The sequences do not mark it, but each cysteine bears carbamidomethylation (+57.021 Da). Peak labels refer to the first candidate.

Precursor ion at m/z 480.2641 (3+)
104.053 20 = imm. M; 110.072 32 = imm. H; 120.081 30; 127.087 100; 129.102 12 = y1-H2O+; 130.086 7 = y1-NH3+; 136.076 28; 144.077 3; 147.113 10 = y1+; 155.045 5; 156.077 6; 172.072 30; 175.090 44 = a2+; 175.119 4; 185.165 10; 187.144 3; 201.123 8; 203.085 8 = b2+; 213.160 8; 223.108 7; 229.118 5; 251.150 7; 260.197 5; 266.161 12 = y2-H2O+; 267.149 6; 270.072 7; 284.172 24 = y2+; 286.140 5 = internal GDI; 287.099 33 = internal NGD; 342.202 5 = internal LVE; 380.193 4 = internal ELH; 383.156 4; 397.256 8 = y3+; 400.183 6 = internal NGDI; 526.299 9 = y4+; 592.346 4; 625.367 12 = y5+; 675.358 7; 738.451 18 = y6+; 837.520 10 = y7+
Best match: AMNGDIVLVELHK
Est. probability: 99%
Lower-ranked matches: n/a
PTMs: none
Chemical formula: C63H107N17O19S
Calculated monoisotopic mass: 1437.7650 Da
Precursor mass error: +3.8 ppm
Share of listed intensity explained: 49%

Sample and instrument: The analysed material came from Vibrio anguillarum. Protease for the digest: trypsin. Instrument used: Q Exactive. Fragmentation used: HCD.